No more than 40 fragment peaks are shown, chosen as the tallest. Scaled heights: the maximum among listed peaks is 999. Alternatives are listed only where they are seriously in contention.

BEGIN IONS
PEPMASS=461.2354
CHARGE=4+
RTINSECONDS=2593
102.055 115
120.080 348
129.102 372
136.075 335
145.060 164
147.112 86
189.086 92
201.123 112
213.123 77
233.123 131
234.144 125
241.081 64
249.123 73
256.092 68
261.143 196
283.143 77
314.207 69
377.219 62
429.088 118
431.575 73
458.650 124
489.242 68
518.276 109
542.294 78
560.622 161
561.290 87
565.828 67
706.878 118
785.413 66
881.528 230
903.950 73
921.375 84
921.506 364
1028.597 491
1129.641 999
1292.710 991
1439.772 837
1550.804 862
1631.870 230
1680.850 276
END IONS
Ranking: {"GSEEFYTFHRQLISK": "confident, 99%"}
Modified residues: none
Elemental formula: C84H124N22O25
Precursor error: +0.9 ppm
Neutral mass: 1840.912 Da
Residues the ladder does not order: G1-S2, H9-I13
Matched peaks:
102.055	imm. E
120.080	imm. F
129.102	y1-H2O
136.075	imm. Y
145.060	b2
147.112	y1
201.123	internal IS
234.144	y2
249.123	internal TF
256.092	b3-H2O
314.207	internal LIS
377.219	y9³⁺
431.575	y10³⁺
881.528	y7
1028.597	y8
1129.641	y9
1292.710	y10
1439.772	y11
1550.804	y12-H2O

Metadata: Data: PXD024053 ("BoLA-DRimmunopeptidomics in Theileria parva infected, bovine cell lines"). Biological source: Bos taurus. Protease digestion: not performed.